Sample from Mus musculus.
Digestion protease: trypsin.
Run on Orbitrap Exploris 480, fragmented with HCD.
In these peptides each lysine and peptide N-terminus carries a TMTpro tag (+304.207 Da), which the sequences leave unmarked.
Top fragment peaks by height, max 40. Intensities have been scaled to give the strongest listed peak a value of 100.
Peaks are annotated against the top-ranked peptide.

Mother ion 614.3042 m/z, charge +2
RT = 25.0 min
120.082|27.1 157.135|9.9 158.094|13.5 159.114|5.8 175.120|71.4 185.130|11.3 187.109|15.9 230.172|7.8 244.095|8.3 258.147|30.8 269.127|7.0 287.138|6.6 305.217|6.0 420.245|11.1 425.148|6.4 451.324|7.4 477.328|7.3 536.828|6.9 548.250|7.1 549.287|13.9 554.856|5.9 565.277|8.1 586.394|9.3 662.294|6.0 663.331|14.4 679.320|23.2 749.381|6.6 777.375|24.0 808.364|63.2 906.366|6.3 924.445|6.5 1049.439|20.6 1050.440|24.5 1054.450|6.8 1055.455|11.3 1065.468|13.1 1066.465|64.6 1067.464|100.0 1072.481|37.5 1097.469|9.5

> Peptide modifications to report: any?
None.

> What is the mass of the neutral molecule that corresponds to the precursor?
It comes to 1226.594 Da, via (m/z − 1.00728) × 2.

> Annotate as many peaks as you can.
y1+ +R (175.120), y4+ +NFE (565.277), y5+ +N (679.320), y6+ +E (808.364), b1+ +D (420.245), b2+ +E (549.287), b3+ +N (663.331), b4+ +N (777.375), b5+ +F (924.445), y1-NH3+ (158.094), y2-NH3+ (287.138), y4-NH3+ (548.250), y5-NH3+ (662.294), a4+ (749.381), immonium F (120.082), intact tag (305.217)

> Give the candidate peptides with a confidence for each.
DENNFER (prob. 99%)

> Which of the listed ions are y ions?
y1, y4, y5 and y6.

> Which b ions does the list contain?
b1, b2, b3, b4 and b5.

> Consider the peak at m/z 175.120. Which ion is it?
m/z 175.120 corresponds to y1+, i.e. the last residue (R), charge 1+.

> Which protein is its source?
Protein CBFA2T2 (Cbfa2t2, O70374), residues 233 to 239.